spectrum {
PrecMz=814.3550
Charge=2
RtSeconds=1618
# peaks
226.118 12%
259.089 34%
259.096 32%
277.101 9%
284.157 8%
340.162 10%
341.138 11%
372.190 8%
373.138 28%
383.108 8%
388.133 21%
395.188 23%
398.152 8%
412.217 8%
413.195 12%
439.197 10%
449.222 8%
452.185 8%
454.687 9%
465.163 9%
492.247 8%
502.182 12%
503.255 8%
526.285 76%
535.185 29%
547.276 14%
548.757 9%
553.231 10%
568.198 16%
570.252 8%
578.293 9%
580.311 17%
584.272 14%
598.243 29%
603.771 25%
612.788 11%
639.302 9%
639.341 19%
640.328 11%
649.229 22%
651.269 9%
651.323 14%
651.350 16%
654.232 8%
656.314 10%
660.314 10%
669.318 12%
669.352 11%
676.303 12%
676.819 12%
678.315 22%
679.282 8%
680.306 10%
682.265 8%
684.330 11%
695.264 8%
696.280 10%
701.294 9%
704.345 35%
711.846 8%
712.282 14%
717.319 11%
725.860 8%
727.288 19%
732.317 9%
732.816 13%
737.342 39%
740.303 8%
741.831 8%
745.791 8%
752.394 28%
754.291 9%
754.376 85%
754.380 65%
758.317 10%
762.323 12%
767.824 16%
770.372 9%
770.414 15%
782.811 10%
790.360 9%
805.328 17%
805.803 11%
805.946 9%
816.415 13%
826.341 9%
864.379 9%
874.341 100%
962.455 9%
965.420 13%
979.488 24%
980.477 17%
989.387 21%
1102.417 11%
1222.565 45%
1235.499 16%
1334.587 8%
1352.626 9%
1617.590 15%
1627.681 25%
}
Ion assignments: y2-H2O (259.089); y2 (277.101); internal-NPQ (340.162); y3-H2O (388.133); b4-H2O (395.188); b5 (526.285); y4 (535.185); internal-PQNEE (598.243); internal-PSILNN (639.341); b6 (640.328); y5 (649.229); internal-PQNEEE (727.288); b7-NH3 (737.342); b7 (754.376); y7 (874.341); b9-NH3 (962.455); b9 (979.488); y9 (1102.417); b11 (1222.565); b12-NH3 (1334.587)
Interpretation: DPSILNNPQNEEEE 99%
Chemical formula: C66H102N18O30
Calculated mass: 1626.7009 Da
Error: -3.4 ppm
Bond coverage: 7 of 13
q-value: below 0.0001
Protein match: Adenosylhomocysteinase (ahcY, Q9ABH0)
Location: 146-159
Observed mass: 1626.695 Da
Specificity: one end was not made by the enzyme

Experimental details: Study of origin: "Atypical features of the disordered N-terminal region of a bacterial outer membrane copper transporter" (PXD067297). Organism of origin: Caulobacter vibrioides NA1000. Digestion was done with trypsin. Run on timsTOF Pro.